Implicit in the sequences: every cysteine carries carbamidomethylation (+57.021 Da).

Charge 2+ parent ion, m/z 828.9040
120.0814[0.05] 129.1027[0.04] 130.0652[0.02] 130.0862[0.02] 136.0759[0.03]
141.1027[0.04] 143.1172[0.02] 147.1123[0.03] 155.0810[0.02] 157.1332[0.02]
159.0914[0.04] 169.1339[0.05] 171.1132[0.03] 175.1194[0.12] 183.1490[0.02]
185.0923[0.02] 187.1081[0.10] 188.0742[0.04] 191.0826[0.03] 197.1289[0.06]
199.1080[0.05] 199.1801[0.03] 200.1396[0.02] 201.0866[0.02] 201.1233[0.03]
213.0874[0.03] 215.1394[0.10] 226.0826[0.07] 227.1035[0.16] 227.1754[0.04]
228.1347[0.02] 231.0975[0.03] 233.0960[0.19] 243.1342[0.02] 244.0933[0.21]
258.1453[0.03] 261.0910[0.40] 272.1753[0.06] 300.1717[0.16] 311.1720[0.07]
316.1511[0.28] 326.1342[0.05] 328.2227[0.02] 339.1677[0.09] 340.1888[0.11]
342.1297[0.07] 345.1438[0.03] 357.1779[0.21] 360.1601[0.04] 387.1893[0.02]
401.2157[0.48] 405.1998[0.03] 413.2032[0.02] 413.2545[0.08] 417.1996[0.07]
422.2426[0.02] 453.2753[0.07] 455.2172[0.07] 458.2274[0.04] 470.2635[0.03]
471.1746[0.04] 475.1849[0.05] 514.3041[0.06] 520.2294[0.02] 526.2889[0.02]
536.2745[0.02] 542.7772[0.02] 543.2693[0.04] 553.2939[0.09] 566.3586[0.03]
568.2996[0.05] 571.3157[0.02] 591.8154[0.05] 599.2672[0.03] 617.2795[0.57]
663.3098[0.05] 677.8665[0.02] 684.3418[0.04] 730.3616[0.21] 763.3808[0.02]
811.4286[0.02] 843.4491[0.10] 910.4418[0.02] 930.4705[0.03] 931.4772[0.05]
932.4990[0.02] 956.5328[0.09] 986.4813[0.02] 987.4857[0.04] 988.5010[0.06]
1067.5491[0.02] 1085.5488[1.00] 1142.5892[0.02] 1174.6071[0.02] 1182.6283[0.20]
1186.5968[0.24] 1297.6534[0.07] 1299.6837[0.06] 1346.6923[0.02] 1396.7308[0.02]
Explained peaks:
ion	m/z
y1 +K	147.1123
y3 +EE	405.1998
y4 +D	520.2294
y5 +P	617.2795
y6 +I	730.3616
y7 +I	843.4491
y8 +L	956.5328
y10 +PE	1182.6283
y10++	591.8154
y11 +D	1297.6534
y12 +V	1396.7308
y13++ +E	763.3808
b2 +ME	261.0910
b3 +V	360.1601
b4 +D	475.1849
y1-H2O	129.1027
y1-NH3	130.0862
y2-H2O	258.1453
y3-H2O	387.1893
y5-H2O	599.2672
y8-NH3++	470.2635
a2	233.0960
int. PEL	340.1888
int. DPE	342.1297
int. PELI	453.2753
int. DPEL	455.2172
int. PDEE	471.1746
int. PELII	566.3586
Suggested sequence: MEVDPELIIPDEEK
Est. probability: 99%
Also possible: nothing close
Molecular formula: C72H117N15O27S | Precursor error: -1.8 ppm | Explained intensity: 33% | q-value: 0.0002 | Source protein: UvrABC system protein A (uvrA4, A0ABY3Z8P0) | Protein positions: 351-364 | Species: Streptomyces rimosus | Neutral mass: 1655.793 Da | Order not fixed by the main ion series: P5-E6

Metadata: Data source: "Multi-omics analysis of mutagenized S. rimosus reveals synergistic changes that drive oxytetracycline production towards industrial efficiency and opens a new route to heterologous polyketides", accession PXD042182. Sampled organism(s): Streptomyces rimosus subsp. rimosus. Protein cleavage by trypsin. Spectra were acquired on Q Exactive HF. The software merged each recognised isotope cluster into one peak at charge 1.